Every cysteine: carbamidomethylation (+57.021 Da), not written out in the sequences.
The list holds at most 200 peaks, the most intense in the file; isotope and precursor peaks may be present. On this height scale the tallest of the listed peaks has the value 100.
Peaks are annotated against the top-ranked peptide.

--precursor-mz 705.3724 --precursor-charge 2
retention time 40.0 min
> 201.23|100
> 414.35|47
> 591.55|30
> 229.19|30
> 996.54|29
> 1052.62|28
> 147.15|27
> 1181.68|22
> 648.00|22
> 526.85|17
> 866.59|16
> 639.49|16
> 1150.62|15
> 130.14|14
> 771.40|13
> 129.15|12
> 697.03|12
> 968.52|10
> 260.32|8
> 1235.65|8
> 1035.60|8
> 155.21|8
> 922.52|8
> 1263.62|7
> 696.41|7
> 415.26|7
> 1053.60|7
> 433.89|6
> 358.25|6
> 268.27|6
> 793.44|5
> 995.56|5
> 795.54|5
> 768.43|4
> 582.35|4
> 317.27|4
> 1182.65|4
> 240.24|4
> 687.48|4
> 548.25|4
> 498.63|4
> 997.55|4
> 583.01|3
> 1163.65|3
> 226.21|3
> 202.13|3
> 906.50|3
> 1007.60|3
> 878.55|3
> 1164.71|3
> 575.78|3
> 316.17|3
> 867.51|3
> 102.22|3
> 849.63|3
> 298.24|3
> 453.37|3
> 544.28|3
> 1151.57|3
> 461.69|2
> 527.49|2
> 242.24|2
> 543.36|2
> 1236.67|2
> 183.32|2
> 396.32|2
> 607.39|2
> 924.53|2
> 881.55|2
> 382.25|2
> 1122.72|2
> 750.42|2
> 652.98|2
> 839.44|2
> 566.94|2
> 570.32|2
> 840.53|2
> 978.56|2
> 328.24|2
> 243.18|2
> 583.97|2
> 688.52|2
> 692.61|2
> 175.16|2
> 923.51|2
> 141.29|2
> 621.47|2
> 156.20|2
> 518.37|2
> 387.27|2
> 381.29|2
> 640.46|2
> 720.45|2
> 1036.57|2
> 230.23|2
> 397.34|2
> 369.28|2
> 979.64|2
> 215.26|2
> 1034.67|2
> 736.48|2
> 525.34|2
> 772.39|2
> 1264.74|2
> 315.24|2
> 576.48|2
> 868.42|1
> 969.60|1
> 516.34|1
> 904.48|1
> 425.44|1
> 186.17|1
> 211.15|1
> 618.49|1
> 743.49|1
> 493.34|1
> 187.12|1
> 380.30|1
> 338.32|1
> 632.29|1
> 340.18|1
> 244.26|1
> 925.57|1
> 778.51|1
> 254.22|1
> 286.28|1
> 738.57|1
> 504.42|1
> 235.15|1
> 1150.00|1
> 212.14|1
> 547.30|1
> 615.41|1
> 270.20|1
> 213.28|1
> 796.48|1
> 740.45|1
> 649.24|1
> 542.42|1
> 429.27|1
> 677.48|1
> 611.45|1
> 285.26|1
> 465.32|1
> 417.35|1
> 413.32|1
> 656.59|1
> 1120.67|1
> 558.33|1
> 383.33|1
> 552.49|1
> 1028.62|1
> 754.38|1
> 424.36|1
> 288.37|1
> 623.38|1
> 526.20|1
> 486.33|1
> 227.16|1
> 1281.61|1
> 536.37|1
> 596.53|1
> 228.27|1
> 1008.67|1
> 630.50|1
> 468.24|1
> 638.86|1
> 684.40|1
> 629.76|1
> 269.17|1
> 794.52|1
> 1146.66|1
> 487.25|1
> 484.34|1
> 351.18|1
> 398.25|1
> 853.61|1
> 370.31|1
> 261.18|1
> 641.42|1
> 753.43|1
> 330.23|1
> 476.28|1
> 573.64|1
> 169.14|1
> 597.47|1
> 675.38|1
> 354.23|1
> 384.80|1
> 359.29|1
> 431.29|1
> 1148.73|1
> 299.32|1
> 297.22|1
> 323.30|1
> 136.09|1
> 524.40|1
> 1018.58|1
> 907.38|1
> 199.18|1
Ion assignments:
129.15 y1-H2O
130.14 y1-NH3
147.15 y1
201.23 a2
229.19 b2
242.24 y2-H2O
260.32 y2
317.27 y3
358.25 b3
359.29 b3 isotope
396.32 y4-H2O
414.35 y4
415.26 b4
433.89 y8++
526.85 y10++
544.28 b5
591.55 y11++
639.49 y6
640.46 y6 isotope
648.00 y12++
696.41 precursor-H2O++
771.40 b7
772.39 b7 isotope
795.54 y7
796.48 y7 isotope
849.63 y8-NH3
866.59 y8
867.51 y8 isotope
968.52 a9
995.56 y9
996.54 b9
997.55 b9 isotope
1035.60 y10-NH3
1036.57 y10-NH3 isotope
1052.62 y10
1053.60 y10 isotope
1150.62 b11
1151.57 b11 isotope
1163.65 y11-H2O
1181.68 y11
1182.65 y11 isotope
1235.65 a12
1263.62 b12
1264.74 b12 isotope
Candidate: DIEGEARPQPGIK
Match probability: 50%
Other candidates: DIEGEARPQPGLK 50%
Neutral mass: 1408.730 Da

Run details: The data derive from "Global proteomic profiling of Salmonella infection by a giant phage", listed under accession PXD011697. Sample conditions: organism: Salmonella enterica serovar Typhimurium; material: cells; medium: M9CA medium with glucose. Protease for the digest: trypsin. The mass spectrometer was Orbitrap Fusion Lumos. Fragment m/z values are accurate only to about 0.5.